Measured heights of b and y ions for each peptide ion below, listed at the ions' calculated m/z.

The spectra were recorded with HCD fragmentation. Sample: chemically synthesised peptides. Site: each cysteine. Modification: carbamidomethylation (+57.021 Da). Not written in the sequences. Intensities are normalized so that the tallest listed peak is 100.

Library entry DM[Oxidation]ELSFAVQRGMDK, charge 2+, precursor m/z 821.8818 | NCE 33
MZ 147.11 intensity 22 annotation y1
MZ 262.14 intensity 12 annotation y2
MZ 263.07 intensity 64 annotation b2
MZ 392.11 intensity 88 annotation b3
MZ 450.20 intensity 11 annotation y4
MZ 505.20 intensity 16 annotation b4
MZ 569.79 intensity 6 annotation y10^2
MZ 592.23 intensity 5 annotation b5
MZ 606.30 intensity 15 annotation y5
MZ 626.33 intensity 11 annotation y11^2
MZ 690.85 intensity 5 annotation y12^2
MZ 734.36 intensity 32 annotation y6
MZ 833.43 intensity 33 annotation y7
MZ 904.47 intensity 48 annotation y8
MZ 1051.54 intensity 47 annotation y9
MZ 1138.57 intensity 100 annotation y10
MZ 1251.65 intensity 26 annotation y11
MZ 1380.69 intensity 14 annotation y12

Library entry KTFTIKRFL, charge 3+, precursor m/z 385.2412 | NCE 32
MZ 132.10 intensity 5 annotation y1
MZ 279.17 intensity 4 annotation y2
MZ 282.19 intensity 3 annotation y4^2
MZ 338.73 intensity 3 annotation y5^2
MZ 389.25 intensity 21 annotation y6^2
MZ 435.27 intensity 30 annotation y3
MZ 462.79 intensity 20 annotation y7^2
MZ 478.27 intensity 3 annotation b4
MZ 513.31 intensity 25 annotation y8^2
MZ 563.37 intensity 100 annotation y4
MZ 676.45 intensity 44 annotation y5
MZ 777.50 intensity 83 annotation y6
MZ 924.57 intensity 4 annotation y7

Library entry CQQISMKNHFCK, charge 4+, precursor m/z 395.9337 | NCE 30
MZ 147.11 intensity 27 annotation y1
MZ 227.61 intensity 2 annotation y3^2
MZ 289.10 intensity 53 annotation b2
MZ 296.14 intensity 9 annotation y4^2
MZ 307.14 intensity 41 annotation y2
MZ 351.17 intensity 14 annotation y8^3
MZ 353.16 intensity 4 annotation y5^2
MZ 417.16 intensity 64 annotation b3
MZ 417.21 intensity 33 annotation y6^2
MZ 454.21 intensity 41 annotation y3
MZ 482.73 intensity 48 annotation y7^2
MZ 526.24 intensity 100 annotation y8^2
MZ 530.24 intensity 12 annotation b4
MZ 582.79 intensity 9 annotation y9^2
MZ 591.27 intensity 19 annotation y4
MZ 705.31 intensity 36 annotation y5
MZ 833.41 intensity 24 annotation y6

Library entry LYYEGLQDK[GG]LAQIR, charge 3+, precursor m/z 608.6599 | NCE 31
MZ 175.12 intensity 34 annotation y1
MZ 277.15 intensity 56 annotation b2
MZ 288.20 intensity 29 annotation y2
MZ 416.26 intensity 43 annotation y3
MZ 421.76 intensity 4 annotation y6^2
MZ 440.22 intensity 6 annotation b3
MZ 479.28 intensity 4 annotation y7^2
MZ 487.30 intensity 100 annotation y4
MZ 543.31 intensity 8 annotation y8^2
MZ 569.26 intensity 2 annotation b4
MZ 599.85 intensity 7 annotation y9^2
MZ 600.38 intensity 65 annotation y5
MZ 626.28 intensity 4 annotation b5
MZ 628.36 intensity 24 annotation y10^2
MZ 692.88 intensity 13 annotation y11^2
MZ 739.37 intensity 2 annotation b6
MZ 774.41 intensity 30 annotation y12^2
MZ 842.52 intensity 27 annotation y6
MZ 855.94 intensity 7 annotation y13^2
MZ 957.55 intensity 47 annotation y7
MZ 1085.61 intensity 35 annotation y8
MZ 1198.69 intensity 4 annotation y9

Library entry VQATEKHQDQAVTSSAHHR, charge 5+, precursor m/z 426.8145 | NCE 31
MZ 156.59 intensity 2 annotation y2^2
MZ 175.12 intensity 49 annotation y1
MZ 225.12 intensity 35 annotation y3^2
MZ 228.13 intensity 45 annotation b2
MZ 260.64 intensity 10 annotation y4^2
MZ 299.17 intensity 10 annotation b3
MZ 304.16 intensity 29 annotation y5^2
MZ 312.18 intensity 55 annotation y2
MZ 347.67 intensity 58 annotation y6^2
MZ 389.19 intensity 18 annotation b10^3
MZ 398.20 intensity 100 annotation y7^2
MZ 447.73 intensity 14 annotation y8^2
MZ 449.24 intensity 45 annotation y3
MZ 483.25 intensity 12 annotation y9^2
MZ 491.90 intensity 2 annotation y13^3
MZ 519.25 intensity 11 annotation b9^2
MZ 520.27 intensity 35 annotation y4
MZ 529.26 intensity 6 annotation b5
MZ 583.28 intensity 10 annotation b10^2
MZ 604.79 intensity 7 annotation y11^2
MZ 607.31 intensity 58 annotation y5
MZ 618.80 intensity 3 annotation b11^2
MZ 694.34 intensity 50 annotation y6
MZ 737.35 intensity 3 annotation y13^2
MZ 795.39 intensity 50 annotation y7
MZ 894.45 intensity 8 annotation y8
MZ 965.49 intensity 3 annotation y9

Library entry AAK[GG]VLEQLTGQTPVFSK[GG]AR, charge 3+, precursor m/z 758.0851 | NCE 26
MZ 143.08 intensity 1 annotation b2
MZ 175.12 intensity 3 annotation y1
MZ 246.16 intensity 3 annotation y2
MZ 361.70 intensity 1 annotation y5^2
MZ 385.22 intensity 20 annotation b3
MZ 427.74 intensity 2 annotation b7^2
MZ 459.76 intensity 44 annotation y7^2
MZ 484.29 intensity 16 annotation b4
MZ 488.29 intensity 4 annotation y3
MZ 510.29 intensity 14 annotation y8^2
MZ 534.81 intensity 5 annotation b9^2
MZ 563.32 intensity 1 annotation b10^2
MZ 575.33 intensity 12 annotation y4
MZ 597.37 intensity 12 annotation b5
MZ 602.83 intensity 2 annotation y10^2
MZ 627.35 intensity 4 annotation b11^2
MZ 653.35 intensity 4 annotation y11^2
MZ 677.87 intensity 13 annotation b12^2
MZ 709.89 intensity 3 annotation y12^2
MZ 722.39 intensity 31 annotation y5
MZ 726.41 intensity 8 annotation b6
MZ 773.92 intensity 2 annotation y13^2
MZ 821.46 intensity 9 annotation y6
MZ 838.44 intensity 4 annotation y14^2
MZ 854.47 intensity 8 annotation b7
MZ 894.98 intensity 6 annotation y15^2
MZ 918.52 intensity 100 annotation y7
MZ 944.52 intensity 6 annotation y16^2
MZ 967.56 intensity 11 annotation b8
MZ 1019.56 intensity 17 annotation y8
MZ 1125.63 intensity 5 annotation b10
MZ 1147.62 intensity 4 annotation y9
MZ 1204.64 intensity 10 annotation y10
MZ 1253.68 intensity 5 annotation b11
MZ 1305.69 intensity 4 annotation y11
MZ 1354.73 intensity 7 annotation b12

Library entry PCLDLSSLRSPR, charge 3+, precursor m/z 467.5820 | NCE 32
MZ 175.12 intensity 4 annotation y1
MZ 258.09 intensity 12 annotation b2
MZ 272.17 intensity 2 annotation y2
MZ 359.20 intensity 3 annotation y3
MZ 401.73 intensity 3 annotation y7^2
MZ 458.27 intensity 44 annotation y8^2
MZ 486.20 intensity 3 annotation b4
MZ 515.79 intensity 21 annotation y9^2
MZ 572.33 intensity 54 annotation y10^2
MZ 652.34 intensity 100 annotation y11^2

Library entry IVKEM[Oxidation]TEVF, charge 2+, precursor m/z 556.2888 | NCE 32
MZ 166.09 intensity 100 annotation y1
MZ 213.16 intensity 28 annotation b2
MZ 265.15 intensity 32 annotation y2
MZ 341.25 intensity 2 annotation b3
MZ 359.69 intensity 5 annotation b6^2
MZ 424.22 intensity 21 annotation b7^2
MZ 470.30 intensity 6 annotation b4
MZ 473.75 intensity 1 annotation b8^2
MZ 617.33 intensity 5 annotation b5
MZ 718.38 intensity 12 annotation b6
MZ 847.42 intensity 54 annotation b7
MZ 899.42 intensity 32 annotation y7
MZ 946.49 intensity 18 annotation b8
MZ 998.49 intensity 9 annotation y8

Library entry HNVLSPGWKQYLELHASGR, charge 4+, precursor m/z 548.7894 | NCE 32
MZ 175.12 intensity 11 annotation y1
MZ 214.12 intensity 100 annotation y6^3
MZ 252.11 intensity 28 annotation b2
MZ 264.14 intensity 43 annotation y5^2
MZ 319.17 intensity 19 annotation y3
MZ 320.68 intensity 23 annotation y6^2
MZ 351.18 intensity 17 annotation b3
MZ 385.20 intensity 6 annotation y7^2
MZ 390.21 intensity 72 annotation y4
MZ 434.57 intensity 4 annotation y11^3
MZ 441.74 intensity 9 annotation y8^2
MZ 464.26 intensity 17 annotation b4
MZ 496.60 intensity 4 annotation y12^3
MZ 523.27 intensity 11 annotation y9^2
MZ 527.27 intensity 47 annotation y5
MZ 547.95 intensity 21 annotation y14^3
MZ 551.29 intensity 28 annotation b5
MZ 574.30 intensity 11 annotation b10^2
MZ 576.97 intensity 11 annotation y15^3
MZ 587.30 intensity 13 annotation y10^2
MZ 601.65 intensity 6 annotation b15^3
MZ 640.35 intensity 19 annotation y6
MZ 651.35 intensity 19 annotation y11^2
MZ 655.84 intensity 9 annotation b11^2
MZ 673.35 intensity 4 annotation b18^3
MZ 685.70 intensity 4 annotation y18^3
MZ 705.37 intensity 17 annotation b7
MZ 712.38 intensity 4 annotation b12^2
MZ 744.39 intensity 6 annotation y12^2
MZ 769.40 intensity 23 annotation y7
MZ 772.90 intensity 6 annotation y13^2
MZ 776.90 intensity 6 annotation b13^2
MZ 821.43 intensity 21 annotation y14^2
MZ 833.44 intensity 4 annotation b14^2
MZ 864.94 intensity 15 annotation y15^2
MZ 882.48 intensity 13 annotation y8
MZ 891.45 intensity 11 annotation b8
MZ 921.49 intensity 6 annotation y16^2
MZ 1019.54 intensity 4 annotation b9
MZ 1045.54 intensity 15 annotation y9
MZ 1173.60 intensity 9 annotation y10

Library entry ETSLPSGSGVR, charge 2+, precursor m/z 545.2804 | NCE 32
MZ 175.12 intensity 1 annotation y1
MZ 231.10 intensity 3 annotation b2
MZ 318.13 intensity 6 annotation b3
MZ 330.18 intensity 18 annotation y7^2
MZ 475.26 intensity 4 annotation y5
MZ 562.29 intensity 7 annotation y6
MZ 659.35 intensity 100 annotation y7
MZ 772.43 intensity 4 annotation y8
MZ 859.46 intensity 13 annotation y9